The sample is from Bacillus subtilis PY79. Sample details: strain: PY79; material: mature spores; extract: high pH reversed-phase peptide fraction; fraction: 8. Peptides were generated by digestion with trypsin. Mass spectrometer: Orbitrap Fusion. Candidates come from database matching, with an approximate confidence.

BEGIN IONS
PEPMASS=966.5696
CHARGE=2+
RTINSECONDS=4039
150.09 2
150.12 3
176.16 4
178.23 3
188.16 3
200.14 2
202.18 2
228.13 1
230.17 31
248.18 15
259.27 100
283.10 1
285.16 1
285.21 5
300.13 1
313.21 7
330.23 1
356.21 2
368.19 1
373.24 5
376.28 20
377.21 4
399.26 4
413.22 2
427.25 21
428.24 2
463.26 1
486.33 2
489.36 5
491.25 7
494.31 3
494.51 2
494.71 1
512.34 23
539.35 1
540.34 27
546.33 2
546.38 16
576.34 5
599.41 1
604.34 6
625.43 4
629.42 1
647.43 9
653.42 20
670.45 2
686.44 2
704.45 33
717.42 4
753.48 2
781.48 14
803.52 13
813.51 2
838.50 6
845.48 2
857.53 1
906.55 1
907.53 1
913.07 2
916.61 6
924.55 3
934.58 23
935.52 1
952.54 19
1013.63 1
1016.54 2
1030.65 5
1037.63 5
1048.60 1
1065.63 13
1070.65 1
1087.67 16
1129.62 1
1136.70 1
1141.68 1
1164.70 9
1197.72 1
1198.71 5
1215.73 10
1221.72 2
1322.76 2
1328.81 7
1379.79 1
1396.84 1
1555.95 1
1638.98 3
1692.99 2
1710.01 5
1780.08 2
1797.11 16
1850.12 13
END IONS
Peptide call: (+229.16)-M(+15.99)NIIQGNLVGTGLK(+229.16) - very high, 99%
Molecular formula: C79[13C]8H152N20[15N]2O24S | Calculated monoisotopic mass: 1931.1280 Da | Mass error: -1.7 ppm | Share of listed intensity explained: 58% | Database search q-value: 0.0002 | Protein's organism: Bacillus subtilis
Peak assignments:
y5: 704.45
intact tag: 230.17
b3-CH4SO: 540.34
precursor-CH4SO++: 934.58
b2-CH4SO: 427.25
b4-CH4SO: 653.42
y1: 376.28
b7-CH4SO: 952.54
y3: 546.38
y9: 1087.67
b5-CH4SO: 781.48
y6: 803.52
b8-CH4SO: 1065.63
y10: 1215.73
b9-CH4SO: 1164.70
y4: 647.43
y11: 1328.81
b2: 491.25
b6-CH4SO: 838.50
b3: 604.34
y7: 916.61
y10-NH3: 1198.71
a3: 576.34
y8: 1030.65
y2: 489.36
b4: 717.42
b1: 377.21
y5-H2O: 686.44
b7: 1016.54
internal IQGN: 413.22
b10-CH4SO: 1221.72
b11-CH4SO: 1322.76
b5: 845.48
y13: 1555.95
y10-H2O: 1197.72
internal QGN: 300.13
b8: 1129.62
internal GNL: 285.16
a2: 463.26
b12-CH4SO: 1379.79
y8-NH3: 1013.63
y9-NH3: 1070.65
y4-H2O: 629.42